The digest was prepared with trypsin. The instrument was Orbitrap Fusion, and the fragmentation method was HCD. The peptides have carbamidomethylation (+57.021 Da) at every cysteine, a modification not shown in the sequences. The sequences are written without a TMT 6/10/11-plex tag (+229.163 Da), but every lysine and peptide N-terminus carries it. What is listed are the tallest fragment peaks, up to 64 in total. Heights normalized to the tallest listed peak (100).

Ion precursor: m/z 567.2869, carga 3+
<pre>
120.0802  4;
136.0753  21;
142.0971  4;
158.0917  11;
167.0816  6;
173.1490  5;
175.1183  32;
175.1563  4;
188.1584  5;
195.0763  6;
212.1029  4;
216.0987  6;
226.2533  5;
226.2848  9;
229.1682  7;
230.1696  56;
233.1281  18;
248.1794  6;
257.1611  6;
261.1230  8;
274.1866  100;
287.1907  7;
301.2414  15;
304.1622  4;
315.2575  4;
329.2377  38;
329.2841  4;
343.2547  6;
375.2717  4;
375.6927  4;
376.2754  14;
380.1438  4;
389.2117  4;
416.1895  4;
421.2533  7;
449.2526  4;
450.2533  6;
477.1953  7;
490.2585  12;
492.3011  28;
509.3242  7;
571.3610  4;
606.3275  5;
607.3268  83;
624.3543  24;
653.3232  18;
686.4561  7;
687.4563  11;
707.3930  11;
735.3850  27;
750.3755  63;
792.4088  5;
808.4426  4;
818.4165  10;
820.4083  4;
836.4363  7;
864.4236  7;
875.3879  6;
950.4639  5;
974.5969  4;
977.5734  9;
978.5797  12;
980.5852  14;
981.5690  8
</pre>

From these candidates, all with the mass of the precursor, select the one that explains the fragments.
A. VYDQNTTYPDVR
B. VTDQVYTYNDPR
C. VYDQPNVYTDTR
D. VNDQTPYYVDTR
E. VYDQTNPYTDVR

Answer: E
Counting the matched b and y ions gives 10 for A, 2 for B, 5 for C, 4 for D and 13 for E.

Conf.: 99%
Labelled peaks:
mz,ion
136.08,immonium Y
158.09,y1-NH3+
175.12,y1+
212.10,internal-NP
216.10,internal-TN
230.17,whole tag
233.13,internal-PY-CO
257.16,y2-NH3+
261.12,internal-PY
274.19,y2+
301.24,a1+
329.24,b1+
375.69,y6++
380.14,internal-YTD
389.21,y3+
477.20,internal-PYTD
490.26,y4+
492.30,b2+
607.33,b3+
653.32,y5+
707.39,a4+
735.39,b4+
750.38,y6+
808.44,a5+
818.42,b5-H2O+
836.44,b5+
864.42,y7+